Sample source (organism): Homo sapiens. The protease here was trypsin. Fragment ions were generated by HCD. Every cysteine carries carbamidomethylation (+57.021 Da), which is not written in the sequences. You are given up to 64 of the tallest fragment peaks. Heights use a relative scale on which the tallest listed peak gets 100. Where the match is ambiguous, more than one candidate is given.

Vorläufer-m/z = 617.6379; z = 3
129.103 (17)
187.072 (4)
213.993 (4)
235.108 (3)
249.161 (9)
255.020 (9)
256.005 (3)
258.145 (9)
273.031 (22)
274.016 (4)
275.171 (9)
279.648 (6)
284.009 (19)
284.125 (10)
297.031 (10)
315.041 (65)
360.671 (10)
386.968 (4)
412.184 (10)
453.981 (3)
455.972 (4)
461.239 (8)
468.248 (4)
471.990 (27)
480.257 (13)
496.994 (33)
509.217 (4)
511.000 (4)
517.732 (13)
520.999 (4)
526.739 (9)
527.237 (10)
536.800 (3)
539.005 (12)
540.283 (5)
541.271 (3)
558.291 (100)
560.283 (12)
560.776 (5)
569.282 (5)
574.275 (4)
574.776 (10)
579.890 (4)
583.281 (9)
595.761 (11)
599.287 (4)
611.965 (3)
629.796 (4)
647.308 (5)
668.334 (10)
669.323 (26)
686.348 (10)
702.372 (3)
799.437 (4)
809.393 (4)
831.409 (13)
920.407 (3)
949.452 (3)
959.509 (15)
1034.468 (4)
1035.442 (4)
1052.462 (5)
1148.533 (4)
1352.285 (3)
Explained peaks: 275.171 (y2 +QK); 461.239 (y4 +GE); 558.291 (y5 +P); 279.648 (y5 2+); 686.348 (y6 +Q); 799.437 (y7 +I); 809.393 (b7); 1052.462 (b9 +EN); 526.739 (b9 2+); 583.281 (b10 2+ +I); 647.308 (b11 2+ +Q); 129.103 (y1-H2O); 258.145 (y2-NH3); 540.283 (y5-H2O); 541.271 (y5-NH3); 668.334 (y6-H2O); 669.323 (y6-NH3); 468.248 (b4-H2O); 360.671 (b6-H2O 2+); 920.407 (b8-H2O); 1034.468 (b9-H2O); 1035.442 (b9-NH3); 517.732 (b9-H2O 2+); 1148.533 (b10-NH3); 574.275 (b10-H2O 2+); 574.776 (b10-NH3 2+); 611.965 (p-NH3 3+); 187.072 (int(N[+0.9840]A)); 284.125 (int(PGE)); 412.184 (int(QPGE)); 527.237 (b9 2+ iso1)
Proposed sequence: EDKIHN[+0.9840]AENIQPGEQK (prob. 85%); else EDKIHNAEN[+0.9840]IQPGEQK (prob. 5%)
The fragments leave the site open.
Modified residues: deamidation on N6; Molecular formula: C77H123N23O30; Precursor mass error: +6.1 ppm; Matched intensity: 49%; Cleavages seen: 6 of 15; Source protein: Eukaryotic translation initiation factor 4 gamma 1 (EIF4G1, Q04637); Residues: 578-593; Taxon: Homo sapiens